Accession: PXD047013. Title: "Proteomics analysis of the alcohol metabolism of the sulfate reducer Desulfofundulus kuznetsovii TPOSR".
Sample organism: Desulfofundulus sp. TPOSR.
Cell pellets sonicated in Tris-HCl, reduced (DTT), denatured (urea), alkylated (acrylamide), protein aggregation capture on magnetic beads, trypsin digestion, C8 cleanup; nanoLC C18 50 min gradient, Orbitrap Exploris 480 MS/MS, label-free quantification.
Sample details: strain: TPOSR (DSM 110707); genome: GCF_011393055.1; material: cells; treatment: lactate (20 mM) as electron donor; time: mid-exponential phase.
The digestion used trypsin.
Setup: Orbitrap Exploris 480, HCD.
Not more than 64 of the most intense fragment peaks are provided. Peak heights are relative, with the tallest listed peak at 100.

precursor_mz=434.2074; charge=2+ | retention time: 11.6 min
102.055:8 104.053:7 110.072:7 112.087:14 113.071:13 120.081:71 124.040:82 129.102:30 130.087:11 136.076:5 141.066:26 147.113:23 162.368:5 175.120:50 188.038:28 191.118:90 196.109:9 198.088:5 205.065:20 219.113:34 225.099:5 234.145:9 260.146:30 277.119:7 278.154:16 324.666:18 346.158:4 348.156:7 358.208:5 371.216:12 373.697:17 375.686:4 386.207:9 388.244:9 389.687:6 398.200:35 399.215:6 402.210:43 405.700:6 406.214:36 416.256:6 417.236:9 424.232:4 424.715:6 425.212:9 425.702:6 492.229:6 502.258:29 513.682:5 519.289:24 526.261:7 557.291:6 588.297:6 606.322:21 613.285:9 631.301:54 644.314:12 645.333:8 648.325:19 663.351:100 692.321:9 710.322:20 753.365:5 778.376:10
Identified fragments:
- 147.113: y1
- 278.154: y2
- 406.214: y4
- 663.351: y7
- 405.700: y8^2+
- 205.065: b2
- 129.102: y1-18
- 130.087: y1-17
- 260.146: y2-18
- 373.697: y8-64^2+
- 141.066: b2-64
- 198.088: b3-64
- 526.261: b7-64
- 402.210: precursor-64^2+
- 104.053: immonium M
Candidates:
  GM(+15.99)GSLGAMK: confident
Modifications: oxidation on M2
Chemical formula: C34H62N10O12S2
Theoretical neutral mass: 866.3990 Da
Precursor error: +1.4 ppm
Share of listed intensity explained: 31%
Bond coverage: 5 of 8
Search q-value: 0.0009
Observed mass: 866.400 Da